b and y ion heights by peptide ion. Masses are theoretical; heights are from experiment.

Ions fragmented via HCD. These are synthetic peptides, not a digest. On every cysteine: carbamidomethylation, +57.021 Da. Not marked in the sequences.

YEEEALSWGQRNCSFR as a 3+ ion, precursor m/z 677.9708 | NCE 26
175.119 1 y1
293.113 27 b2
420.201 1 y6++
422.156 6 b3
484.230 1 y7++
512.741 6 y8++
551.198 3 b4
605.780 7 y9++
622.235 2 b5
649.296 23 y10++
683.293 1 y5
705.838 21 y11++
732.331 1 b12++
735.320 1 b6
741.357 28 y12++
805.878 29 y13++
822.352 1 b7
870.400 100 y14++
934.921 21 y15++

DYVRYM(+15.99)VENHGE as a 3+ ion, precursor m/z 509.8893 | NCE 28
148.060 3 y1
205.082 2 y2
267.637 1 b4++
279.098 11 b2
342.141 5 y3
342.651 1 y6++
349.169 1 b5++
378.166 1 b3
422.687 2 b6++
456.184 5 y4
472.221 1 b7++
497.700 1 y8++
534.267 3 b4
575.751 28 y9++
585.226 6 y5
625.285 100 y10++
662.293 1 b10++
684.295 8 y6
697.330 2 b5
706.817 4 y11++
831.330 1 y7
844.366 3 b6
994.393 2 y8

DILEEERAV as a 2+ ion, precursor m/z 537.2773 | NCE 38
118.086 3 y1
189.123 3 y2
229.118 52 b2
342.202 4 b3
345.224 20 y3
471.245 1 b4
474.267 53 y4
603.310 78 y5
732.352 100 y6
845.436 96 y7
885.431 2 b7

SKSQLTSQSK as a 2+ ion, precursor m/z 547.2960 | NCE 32
147.113 49 y1
216.134 44 b2
234.145 14 y2
303.166 7 b3
362.203 6 y3
431.225 7 b4
449.235 16 y4
503.780 17 y9++
544.309 6 b5
550.283 27 y5
645.357 6 b6
663.367 27 y6
732.389 4 b7
791.426 18 y7
860.447 18 b8
878.458 100 y8
947.479 7 b9

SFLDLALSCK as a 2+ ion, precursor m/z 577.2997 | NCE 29
147.113 6 y1
235.108 75 b2
307.143 16 y2
346.194 1 y6++
348.192 6 b3
394.175 41 y3
460.250 3 y8++
463.219 13 b4
507.260 31 y4
576.303 3 b5
578.297 49 y5
647.340 2 b6
691.381 40 y6
806.408 90 y7
919.492 100 y8

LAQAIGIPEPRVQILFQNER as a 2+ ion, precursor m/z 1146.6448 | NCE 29
175.119 1 y1
313.187 1 b3
384.224 1 b4
554.330 1 b6
667.414 1 b7
693.331 1 y5
700.394 3 y11++
806.416 1 y6
813.442 1 y13++
869.984 1 y14++
893.509 1 b9
898.494 1 y15++
1146.627 100 y9
1146.663 100 b11
1399.781 1 y11
1625.876 1 y13
1747.026 1 b16

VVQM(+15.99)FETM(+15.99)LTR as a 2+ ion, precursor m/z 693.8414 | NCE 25
175.119 11 y1
199.144 24 b2
276.167 15 y2
327.203 31 b3
389.251 15 y3
457.226 7 y7++
474.238 15 b4
530.744 5 y8++
536.286 12 y4
594.773 100 y9++
621.307 7 b5
637.334 35 y5
644.307 18 y10++
750.349 4 b6
766.376 34 y6
851.397 2 b7
913.445 56 y7
998.432 4 b8
1060.480 49 y8
1111.516 3 b9
1188.539 28 y9
1212.564 1 b10
1287.607 1 y10

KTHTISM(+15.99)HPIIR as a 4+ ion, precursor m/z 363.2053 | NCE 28
175.119 11 y1
184.108 2 b3++
234.632 1 b4++
249.674 100 y4++
288.203 30 y2
318.160 1 b8+++
318.203 16 y5++
328.188 1 y8+++
334.690 1 b6++
367.209 6 b3
391.721 3 y6++
401.287 41 y3
407.557 2 y10+++
435.237 32 y7++
441.240 5 y11+++
468.257 1 b4
476.737 1 b8++
491.779 6 y8++
498.340 89 y4
542.303 4 y9++
635.399 13 y5
668.373 1 b6
869.466 3 y7

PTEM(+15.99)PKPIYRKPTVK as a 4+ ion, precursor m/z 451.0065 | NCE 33
147.113 31 y1
199.108 11 b2
246.181 6 y2
328.150 10 b3
350.670 4 b6++
367.897 7 y9+++
399.197 2 b7++
442.947 4 y11+++
444.282 5 y4
446.274 3 y7++
475.186 19 b4
491.959 11 y12+++
502.816 3 y8++
534.973 6 y13+++
551.343 100 y9++
568.655 44 y14+++
572.238 4 b5
615.390 6 y10++
663.916 31 y11++
737.434 9 y12++
778.419 3 b13++
891.541 5 y7
1101.678 10 y9

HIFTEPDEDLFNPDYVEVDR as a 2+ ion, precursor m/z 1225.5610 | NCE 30
175.119 17 y1
251.150 100 b2
290.146 6 y2
389.214 7 y3
398.219 24 b3
499.266 12 b4
518.257 10 y4
617.325 7 y5
628.309 57 b5
780.389 30 y6
840.389 8 b7
895.416 1 y7
911.910 5 y15++
969.431 4 b8
992.468 38 y8
1084.458 10 b9
1100.490 1 y18++
1106.511 19 y9
1197.542 6 b10
1253.580 11 y10
1344.611 5 b11
1366.664 17 y11
1458.654 11 b12
1481.691 6 y12
1610.733 8 y13
1670.733 1 b14
1725.760 1 y14
1822.813 32 y15
1951.856 1 y16

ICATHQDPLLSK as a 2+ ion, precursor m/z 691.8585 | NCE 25
147.113 23 y1
234.145 45 y2
274.122 20 b2
345.159 10 b3
347.229 18 y3
446.207 6 b4
462.206 14 b8++
469.259 6 y8++
518.748 8 b9++
519.783 7 y9++
555.301 19 y10++
557.366 100 y5
583.266 11 b5
635.316 46 y11++
672.393 11 y6
711.324 10 b6
800.451 12 y7
826.351 97 b7
937.510 20 y8
1038.558 12 y9
1109.595 29 y10
1149.572 33 b10
1236.604 11 b11

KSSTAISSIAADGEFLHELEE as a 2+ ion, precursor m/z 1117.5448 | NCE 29
148.060 2 y1
216.134 6 b2
277.103 3 y2
303.166 5 b3
390.187 1 y3
404.214 4 b4
475.251 21 b5
519.230 3 y4
588.335 52 b6
656.289 53 y5
659.828 4 b14++
675.367 18 b7
733.362 2 b15++
762.399 13 b8
769.373 15 y6
858.434 45 b17++
875.483 28 b9
916.441 12 y7
922.955 100 b18++
946.520 19 b10
979.497 60 b19++
1017.557 12 b11
1044.018 62 b20++
1045.484 2 y8
1102.505 28 y9
1132.584 25 b12
1217.532 11 y10
1288.569 14 y11
1318.649 7 b14
1359.606 22 y12
1465.717 4 b15
1472.690 3 y13
1559.722 2 y14
1578.801 3 b16
1646.754 2 y15

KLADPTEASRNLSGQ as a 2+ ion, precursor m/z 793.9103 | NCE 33
147.076 10 y1
204.098 4 y2
242.186 9 b2
291.130 2 y3
313.223 11 b3
404.214 1 y4
428.250 53 b4
580.289 7 y11++
592.307 1 b11++
626.351 1 b6
648.849 3 b12++
674.358 2 y6
692.365 4 b13++
720.876 2 b14++
729.863 3 y14++
755.393 2 b7
761.390 7 y7
826.430 1 b8
832.427 13 y8
961.470 7 y9
1062.517 6 y10
1159.570 100 y11
1274.597 11 y12
1345.634 16 y13
1440.744 1 b14
1458.718 5 y14

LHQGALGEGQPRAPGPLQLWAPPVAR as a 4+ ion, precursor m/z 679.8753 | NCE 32
175.119 12 y1
251.150 23 b2
270.169 26 y5++
379.209 11 b3
398.727 2 y7++
432.222 2 b9++
442.277 14 y4
496.251 7 b10++
507.267 9 b5
539.330 100 y5
603.324 3 b18+++
610.367 58 y6
620.352 10 b6
658.347 11 b13++
677.373 12 b7
703.045 3 b20+++
735.384 60 b15++
796.446 50 y7
806.416 10 b8
840.452 35 b17++
863.437 4 b9
904.482 48 b18++
909.531 17 y8
961.024 25 b19++
991.496 7 b10